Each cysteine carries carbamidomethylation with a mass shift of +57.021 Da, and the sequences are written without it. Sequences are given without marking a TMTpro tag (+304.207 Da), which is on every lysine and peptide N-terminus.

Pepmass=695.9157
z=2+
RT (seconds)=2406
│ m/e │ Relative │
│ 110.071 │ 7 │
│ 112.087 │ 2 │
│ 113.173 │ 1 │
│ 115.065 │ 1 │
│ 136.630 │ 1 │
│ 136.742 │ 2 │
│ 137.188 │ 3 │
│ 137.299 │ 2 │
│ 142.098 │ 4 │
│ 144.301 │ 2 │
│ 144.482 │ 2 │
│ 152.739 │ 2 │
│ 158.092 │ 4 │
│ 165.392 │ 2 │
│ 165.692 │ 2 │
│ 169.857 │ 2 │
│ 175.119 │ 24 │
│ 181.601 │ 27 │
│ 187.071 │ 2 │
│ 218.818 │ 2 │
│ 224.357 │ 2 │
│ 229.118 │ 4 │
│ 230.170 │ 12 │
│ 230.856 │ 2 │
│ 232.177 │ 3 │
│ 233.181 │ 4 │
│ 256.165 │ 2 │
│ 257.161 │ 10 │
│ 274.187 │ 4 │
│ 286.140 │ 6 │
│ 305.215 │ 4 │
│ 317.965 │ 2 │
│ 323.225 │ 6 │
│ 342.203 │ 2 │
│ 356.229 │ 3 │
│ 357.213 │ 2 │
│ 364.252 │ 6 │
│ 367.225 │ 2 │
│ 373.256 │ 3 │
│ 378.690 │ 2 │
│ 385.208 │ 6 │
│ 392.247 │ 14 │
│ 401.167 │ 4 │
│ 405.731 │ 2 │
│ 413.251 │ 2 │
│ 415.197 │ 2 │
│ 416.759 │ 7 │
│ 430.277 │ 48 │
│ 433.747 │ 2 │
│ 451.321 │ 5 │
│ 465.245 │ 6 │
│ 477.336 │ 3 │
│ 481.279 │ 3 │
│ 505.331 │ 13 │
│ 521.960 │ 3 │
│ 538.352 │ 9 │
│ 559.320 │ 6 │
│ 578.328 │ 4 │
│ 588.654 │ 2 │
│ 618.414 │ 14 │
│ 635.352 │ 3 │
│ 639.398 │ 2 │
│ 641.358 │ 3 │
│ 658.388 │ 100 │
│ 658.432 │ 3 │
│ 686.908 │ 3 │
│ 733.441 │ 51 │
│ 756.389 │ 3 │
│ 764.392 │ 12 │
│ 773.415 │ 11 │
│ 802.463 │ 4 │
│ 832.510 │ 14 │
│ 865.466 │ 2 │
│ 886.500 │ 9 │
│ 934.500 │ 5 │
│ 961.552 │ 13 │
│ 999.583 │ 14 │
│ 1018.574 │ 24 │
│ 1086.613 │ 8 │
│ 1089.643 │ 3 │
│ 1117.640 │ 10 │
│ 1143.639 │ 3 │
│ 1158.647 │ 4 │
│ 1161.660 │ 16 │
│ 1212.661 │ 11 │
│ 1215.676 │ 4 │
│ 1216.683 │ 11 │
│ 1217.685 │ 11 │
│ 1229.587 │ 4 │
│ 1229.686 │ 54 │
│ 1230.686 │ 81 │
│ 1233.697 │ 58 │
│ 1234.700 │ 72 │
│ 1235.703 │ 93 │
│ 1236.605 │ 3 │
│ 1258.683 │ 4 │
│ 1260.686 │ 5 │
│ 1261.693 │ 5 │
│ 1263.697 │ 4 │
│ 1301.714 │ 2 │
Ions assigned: 175.119 is y1 +R, 274.187 is y2 +V, 373.256 is y3 +V, 430.277 is y4 +G, 559.320 is y5 +E, 658.388 is y6 +V, 773.415 is y7 +D, 886.500 is y8 +I, 999.583 is y9 +I, 392.247 is b1 +S, 505.331 is b2 +I, 618.414 is b3 +I, 733.441 is b4 +D, 832.510 is b5 +V, 961.552 is b6 +E, 1018.574 is b7 +G, 1117.640 is b8 +V, 158.092 is y1-NH3, 257.161 is y2-NH3, 356.229 is y3-NH3, 413.251 is y4-NH3, 641.358 is y6-NH3, 756.389 is y7-NH3, 364.252 is a1, 477.336 is a2, 1089.643 is a8, 686.908 is precursor-H2O++, 256.165 is GVV internal, 286.140 is VEG internal, 342.203 is IID internal, 385.208 is VEGV internal, 401.167 is DVEG internal, 112.087 is imm(R-NH3), 305.215 is intact tag
Peptide candidates:
1. SIIDVEGVVR, probability 99%
Modifications: only the fixed ones
Calculated mass: 1389.8152 Da
Matched intensity: 41%
Backbone bonds with an ion: 9 of 9
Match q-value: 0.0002
Protein match: Aspartate--tRNA ligase, cytoplasmic (Dars1, Q922B2)
Species: Mus musculus
Observed mass: 1389.817 Da
Termini: one end was not made by the enzyme

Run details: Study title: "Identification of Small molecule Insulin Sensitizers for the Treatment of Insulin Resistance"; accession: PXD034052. Sample organism: Mus musculus. Conditions of this sample: multiplex: pooled TMTpro-16plex channels of mixed experimental conditions. Peptides were generated by digestion with trypsin. Instrument and fragmentation method: Orbitrap Eclipse, HCD.